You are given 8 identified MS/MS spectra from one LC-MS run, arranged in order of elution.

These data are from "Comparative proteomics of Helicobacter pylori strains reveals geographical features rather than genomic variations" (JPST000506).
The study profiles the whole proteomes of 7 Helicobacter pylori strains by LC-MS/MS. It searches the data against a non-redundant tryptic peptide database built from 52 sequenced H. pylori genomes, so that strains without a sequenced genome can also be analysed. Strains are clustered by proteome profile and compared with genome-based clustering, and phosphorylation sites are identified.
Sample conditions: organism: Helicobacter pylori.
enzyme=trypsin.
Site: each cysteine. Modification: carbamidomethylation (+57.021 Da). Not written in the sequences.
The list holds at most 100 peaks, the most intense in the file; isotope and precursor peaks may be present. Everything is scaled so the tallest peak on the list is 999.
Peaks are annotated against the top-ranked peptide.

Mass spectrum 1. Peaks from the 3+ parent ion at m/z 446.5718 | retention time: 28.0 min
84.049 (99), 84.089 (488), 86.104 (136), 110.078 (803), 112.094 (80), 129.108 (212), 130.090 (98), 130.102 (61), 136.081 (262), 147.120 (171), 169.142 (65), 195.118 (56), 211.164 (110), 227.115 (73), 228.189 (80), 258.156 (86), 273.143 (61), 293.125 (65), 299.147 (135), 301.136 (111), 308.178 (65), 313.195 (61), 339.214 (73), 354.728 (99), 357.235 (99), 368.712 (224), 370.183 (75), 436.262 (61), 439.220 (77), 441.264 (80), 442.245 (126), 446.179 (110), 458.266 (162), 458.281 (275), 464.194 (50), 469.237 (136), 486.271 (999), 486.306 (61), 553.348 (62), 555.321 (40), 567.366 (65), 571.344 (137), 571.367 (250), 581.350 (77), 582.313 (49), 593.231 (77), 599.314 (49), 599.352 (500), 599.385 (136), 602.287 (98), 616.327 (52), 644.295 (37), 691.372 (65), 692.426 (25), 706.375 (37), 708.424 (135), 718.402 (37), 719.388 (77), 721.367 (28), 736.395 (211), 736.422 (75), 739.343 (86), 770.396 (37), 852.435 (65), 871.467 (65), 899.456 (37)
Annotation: 339.214 [b3-H2O] | 368.712 [b6^2] | 370.183 [y5^2] | 439.220 [y3] | 464.194 [internal HYY] | 469.237 [b4-NH3] | 486.271 [b4] | 581.350 [b5-H2O] | 582.313 [b5-NH3] | 599.352 [b5] | 602.287 [y4] | 708.424 [a6] | 718.402 [b6-H2O] | 719.388 [b6-NH3] | 736.422 [b6] | 739.343 [y5] | 852.435 [y6] | 899.456 [b7]
Possible sequences: {"RVTELHYYEK": "90%"}
Formula: C61H92N16O18

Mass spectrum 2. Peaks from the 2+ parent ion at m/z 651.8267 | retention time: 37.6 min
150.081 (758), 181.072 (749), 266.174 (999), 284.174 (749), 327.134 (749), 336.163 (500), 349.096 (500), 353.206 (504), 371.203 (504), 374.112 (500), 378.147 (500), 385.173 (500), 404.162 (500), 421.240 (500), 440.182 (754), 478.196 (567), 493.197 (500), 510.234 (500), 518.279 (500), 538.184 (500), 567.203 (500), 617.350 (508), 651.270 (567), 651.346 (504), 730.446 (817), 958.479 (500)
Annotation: 284.174 [y2] | 327.134 [b3-H2O] | 371.203 [y3] | 518.279 [y4] | 617.350 [y5]
Possible sequences: {"ESQNNLVFSHK": "90%"}
Formula: C56H87N17O19

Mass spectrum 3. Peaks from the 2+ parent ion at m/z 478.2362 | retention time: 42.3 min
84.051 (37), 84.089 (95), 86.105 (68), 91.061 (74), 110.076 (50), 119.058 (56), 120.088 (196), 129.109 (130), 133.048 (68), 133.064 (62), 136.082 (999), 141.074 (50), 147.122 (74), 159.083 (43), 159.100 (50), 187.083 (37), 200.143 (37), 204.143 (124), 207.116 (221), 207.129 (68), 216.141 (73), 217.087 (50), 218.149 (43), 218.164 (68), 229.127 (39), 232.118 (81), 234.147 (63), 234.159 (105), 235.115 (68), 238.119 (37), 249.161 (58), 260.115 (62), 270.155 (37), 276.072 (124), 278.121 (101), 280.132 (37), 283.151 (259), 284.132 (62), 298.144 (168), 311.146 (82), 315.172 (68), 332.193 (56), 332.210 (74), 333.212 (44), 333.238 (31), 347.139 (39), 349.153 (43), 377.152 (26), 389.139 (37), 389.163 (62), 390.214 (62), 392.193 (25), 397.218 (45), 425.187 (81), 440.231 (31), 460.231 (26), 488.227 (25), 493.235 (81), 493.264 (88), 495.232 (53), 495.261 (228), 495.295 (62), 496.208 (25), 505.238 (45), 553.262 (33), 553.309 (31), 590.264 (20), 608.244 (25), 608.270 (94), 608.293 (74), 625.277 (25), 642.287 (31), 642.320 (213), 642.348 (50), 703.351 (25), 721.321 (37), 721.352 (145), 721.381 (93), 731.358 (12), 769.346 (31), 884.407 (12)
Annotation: 207.116 [a2] | 234.147 [y2] | 238.119 [y4-H2O^2] | 493.235 [y4] | 590.264 [y5-H2O] | 608.270 [y5] | 703.351 [y6-H2O] | 721.352 [y6] | 884.407 [y7]
Possible sequences: {"AYLDCVSK": "90%"}
Formula: C41H66N10O14S

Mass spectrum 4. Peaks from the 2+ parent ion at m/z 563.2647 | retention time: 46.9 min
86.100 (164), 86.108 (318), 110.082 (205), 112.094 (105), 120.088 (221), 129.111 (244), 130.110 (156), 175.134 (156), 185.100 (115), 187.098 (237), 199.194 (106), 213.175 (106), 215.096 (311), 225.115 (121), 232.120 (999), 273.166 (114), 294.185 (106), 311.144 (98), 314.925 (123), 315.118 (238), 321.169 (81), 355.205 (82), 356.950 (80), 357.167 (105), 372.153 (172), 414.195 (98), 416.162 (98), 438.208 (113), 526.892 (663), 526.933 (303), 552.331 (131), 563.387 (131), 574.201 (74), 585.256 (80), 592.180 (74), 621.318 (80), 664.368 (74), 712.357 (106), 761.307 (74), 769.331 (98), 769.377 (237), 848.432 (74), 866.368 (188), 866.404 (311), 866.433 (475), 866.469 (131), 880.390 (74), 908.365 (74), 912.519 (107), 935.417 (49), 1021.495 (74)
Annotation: 574.201 [b5] | 712.357 [y5] | 769.377 [y6] | 866.433 [y7]
Possible sequences: {"CVPGCTIYR": "90%"}
Formula: C47H76N14O14S2

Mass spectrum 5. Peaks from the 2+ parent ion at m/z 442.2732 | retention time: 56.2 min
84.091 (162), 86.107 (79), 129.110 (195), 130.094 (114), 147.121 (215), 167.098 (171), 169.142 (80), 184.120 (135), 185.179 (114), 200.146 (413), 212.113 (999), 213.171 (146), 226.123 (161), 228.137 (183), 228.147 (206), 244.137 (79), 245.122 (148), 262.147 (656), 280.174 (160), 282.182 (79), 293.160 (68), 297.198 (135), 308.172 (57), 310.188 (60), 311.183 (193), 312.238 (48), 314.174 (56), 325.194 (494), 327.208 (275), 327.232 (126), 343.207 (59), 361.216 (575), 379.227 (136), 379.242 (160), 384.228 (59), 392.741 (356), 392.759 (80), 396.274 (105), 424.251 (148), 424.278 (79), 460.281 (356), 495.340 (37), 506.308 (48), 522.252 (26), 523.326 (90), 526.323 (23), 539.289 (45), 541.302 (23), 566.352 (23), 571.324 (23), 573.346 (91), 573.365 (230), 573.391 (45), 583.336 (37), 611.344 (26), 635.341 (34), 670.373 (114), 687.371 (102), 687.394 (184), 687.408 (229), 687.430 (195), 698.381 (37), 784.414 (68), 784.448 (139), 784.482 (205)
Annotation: 293.160 [b3-H2O] | 361.216 [y3] | 384.228 [y7-NH3^2] | 392.741 [y7^2] | 424.251 [b4] | 460.281 [y4] | 506.308 [b5-NH3] | 523.326 [b5] | 573.365 [y5] | 670.373 [y6-NH3] | 687.408 [y6] | 784.448 [y7]
Possible sequences: {"VPNIVVDK": "90%"}
Formula: C40H70N10O12

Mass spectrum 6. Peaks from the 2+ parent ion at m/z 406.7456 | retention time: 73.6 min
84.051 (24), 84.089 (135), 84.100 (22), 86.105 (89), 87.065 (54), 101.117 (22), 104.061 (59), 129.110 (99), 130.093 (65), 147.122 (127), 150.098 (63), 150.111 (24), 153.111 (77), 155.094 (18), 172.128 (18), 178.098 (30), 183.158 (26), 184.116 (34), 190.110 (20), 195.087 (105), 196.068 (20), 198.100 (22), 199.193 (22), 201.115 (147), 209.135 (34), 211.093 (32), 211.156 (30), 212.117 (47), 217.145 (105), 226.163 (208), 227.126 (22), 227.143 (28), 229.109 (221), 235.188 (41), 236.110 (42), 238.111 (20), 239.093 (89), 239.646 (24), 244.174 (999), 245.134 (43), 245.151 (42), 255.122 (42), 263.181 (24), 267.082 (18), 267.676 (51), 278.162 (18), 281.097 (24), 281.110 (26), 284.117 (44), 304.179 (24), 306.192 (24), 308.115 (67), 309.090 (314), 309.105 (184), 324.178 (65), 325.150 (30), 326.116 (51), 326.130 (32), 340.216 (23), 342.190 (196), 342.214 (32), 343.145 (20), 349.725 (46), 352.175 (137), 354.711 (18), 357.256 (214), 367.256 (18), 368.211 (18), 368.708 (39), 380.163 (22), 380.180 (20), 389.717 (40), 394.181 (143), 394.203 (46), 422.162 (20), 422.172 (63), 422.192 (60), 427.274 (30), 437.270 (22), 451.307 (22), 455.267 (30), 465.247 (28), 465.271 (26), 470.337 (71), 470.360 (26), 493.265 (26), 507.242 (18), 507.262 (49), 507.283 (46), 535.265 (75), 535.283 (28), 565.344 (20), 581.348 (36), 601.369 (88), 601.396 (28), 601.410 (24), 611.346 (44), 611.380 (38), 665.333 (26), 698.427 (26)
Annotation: 227.143 [y2-NH3] | 326.116 [b3-NH3] | 343.145 [b3] | 349.725 [y6^2] | 357.256 [y3] | 470.337 [y4] | 601.369 [y5] | 698.427 [y6]
Possible sequences: {"NPMLLPK": "90%"}
Formula: C37H65N9O9S

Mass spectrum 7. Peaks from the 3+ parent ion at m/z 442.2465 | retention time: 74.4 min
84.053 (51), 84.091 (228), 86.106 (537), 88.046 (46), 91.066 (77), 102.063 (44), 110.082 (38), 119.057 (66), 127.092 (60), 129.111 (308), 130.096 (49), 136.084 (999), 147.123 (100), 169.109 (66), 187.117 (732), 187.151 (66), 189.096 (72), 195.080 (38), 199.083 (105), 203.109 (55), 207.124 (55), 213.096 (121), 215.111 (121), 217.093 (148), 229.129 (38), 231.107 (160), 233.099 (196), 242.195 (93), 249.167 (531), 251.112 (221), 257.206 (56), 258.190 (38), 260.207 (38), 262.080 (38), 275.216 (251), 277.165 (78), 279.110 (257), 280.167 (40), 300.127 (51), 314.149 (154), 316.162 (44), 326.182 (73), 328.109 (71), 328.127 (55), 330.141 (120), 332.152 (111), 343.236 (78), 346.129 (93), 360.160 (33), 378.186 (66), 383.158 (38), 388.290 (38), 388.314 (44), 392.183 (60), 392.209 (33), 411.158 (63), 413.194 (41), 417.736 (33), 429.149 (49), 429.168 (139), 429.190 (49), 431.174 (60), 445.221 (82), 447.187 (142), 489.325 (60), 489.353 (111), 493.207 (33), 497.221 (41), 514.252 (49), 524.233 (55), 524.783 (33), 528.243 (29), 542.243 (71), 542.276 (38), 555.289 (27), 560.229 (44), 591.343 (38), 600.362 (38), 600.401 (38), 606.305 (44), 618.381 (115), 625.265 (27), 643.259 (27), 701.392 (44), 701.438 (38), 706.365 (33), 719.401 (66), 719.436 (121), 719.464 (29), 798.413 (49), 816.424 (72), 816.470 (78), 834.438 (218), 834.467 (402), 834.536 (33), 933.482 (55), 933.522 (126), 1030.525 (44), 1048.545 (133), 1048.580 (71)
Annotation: 388.290 [y3] | 392.183 [b3] | 417.736 [y7^2] | 524.783 [y9^2] | 600.362 [y5-H2O] | 606.305 [y10^2] | 618.381 [y5] | 719.436 [y6] | 834.467 [y7] | 933.522 [y8] | 1030.525 [y9-H2O] | 1048.545 [y9]
Possible sequences: {"LYDVDTETLKK": "90%"}
Formula: C59H97N13O21

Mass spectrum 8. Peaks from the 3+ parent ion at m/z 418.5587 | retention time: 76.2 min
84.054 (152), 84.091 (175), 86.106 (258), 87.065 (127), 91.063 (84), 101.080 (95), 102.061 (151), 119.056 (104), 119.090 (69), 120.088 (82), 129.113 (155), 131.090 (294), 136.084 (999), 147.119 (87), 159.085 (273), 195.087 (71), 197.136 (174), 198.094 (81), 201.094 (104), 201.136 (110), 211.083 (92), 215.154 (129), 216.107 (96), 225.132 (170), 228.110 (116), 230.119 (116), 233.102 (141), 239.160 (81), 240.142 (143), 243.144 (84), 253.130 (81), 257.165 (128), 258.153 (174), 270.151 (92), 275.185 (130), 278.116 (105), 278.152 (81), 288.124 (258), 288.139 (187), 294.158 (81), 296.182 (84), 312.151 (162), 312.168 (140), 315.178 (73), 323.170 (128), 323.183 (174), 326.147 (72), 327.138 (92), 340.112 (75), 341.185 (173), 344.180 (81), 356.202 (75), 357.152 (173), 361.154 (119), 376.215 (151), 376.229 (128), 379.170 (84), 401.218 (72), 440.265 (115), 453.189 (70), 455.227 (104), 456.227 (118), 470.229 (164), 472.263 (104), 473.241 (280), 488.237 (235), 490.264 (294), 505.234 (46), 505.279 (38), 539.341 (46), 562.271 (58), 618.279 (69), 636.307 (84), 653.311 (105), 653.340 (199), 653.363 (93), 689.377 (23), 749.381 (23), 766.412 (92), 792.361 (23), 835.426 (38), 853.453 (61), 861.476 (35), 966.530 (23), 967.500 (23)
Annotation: 288.124 [b3] | 470.229 [b5-H2O] | 473.241 [y4-NH3] | 488.237 [b5] | 490.264 [y4] | 636.307 [y5-NH3] | 749.381 [y6-NH3] | 766.412 [y6] | 853.453 [y7] | 966.530 [y8]
Possible sequences: {"SAEISLYNTQK": "99%"}
Formula: C54H88N14O20